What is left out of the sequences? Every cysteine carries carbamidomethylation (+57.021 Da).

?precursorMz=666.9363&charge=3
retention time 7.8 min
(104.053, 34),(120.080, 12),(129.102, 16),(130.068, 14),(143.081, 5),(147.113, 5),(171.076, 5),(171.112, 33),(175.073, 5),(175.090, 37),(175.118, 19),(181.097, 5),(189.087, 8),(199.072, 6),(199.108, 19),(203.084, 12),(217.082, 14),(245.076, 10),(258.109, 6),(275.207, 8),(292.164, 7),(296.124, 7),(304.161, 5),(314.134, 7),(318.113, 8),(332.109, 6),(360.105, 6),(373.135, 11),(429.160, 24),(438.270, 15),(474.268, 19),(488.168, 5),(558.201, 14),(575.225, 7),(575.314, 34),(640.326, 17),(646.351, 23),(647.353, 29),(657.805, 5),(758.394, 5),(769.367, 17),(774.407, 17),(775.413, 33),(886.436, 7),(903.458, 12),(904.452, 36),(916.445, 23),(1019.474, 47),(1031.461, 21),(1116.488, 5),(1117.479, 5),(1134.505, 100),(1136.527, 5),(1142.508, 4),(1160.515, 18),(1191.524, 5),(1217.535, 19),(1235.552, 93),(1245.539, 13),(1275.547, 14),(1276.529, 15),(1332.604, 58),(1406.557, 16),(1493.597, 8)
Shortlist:
1. MADTSSMDEDFESDYKK | 0.99
Mods: none
Formula: C82H123N19O35S2
Theoretical neutral mass: 1997.7870 Da
Order not fixed by the main ion series: M1-A2, T4-S5, S13-D14
Matched peaks: 104.053 imm. M; 120.080 imm. F; 129.102 y1-H2O; 147.113 y1; 175.090 a2; 203.084 b2; 275.207 y2; 318.113 b3; 332.109 ESD internal; 360.105 DED internal; 438.270 y3; 640.326 y5; 769.367 y6; 916.445 y7; 1031.461 y8; 1142.508 y9-H2O; 1160.515 y9; 1275.547 y10; 1406.557 y11; 1493.597 y12

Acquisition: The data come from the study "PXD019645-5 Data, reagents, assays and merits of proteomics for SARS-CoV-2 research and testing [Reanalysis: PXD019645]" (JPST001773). Proteins were digested with trypsin. Data were collected on Orbitrap Fusion Lumos.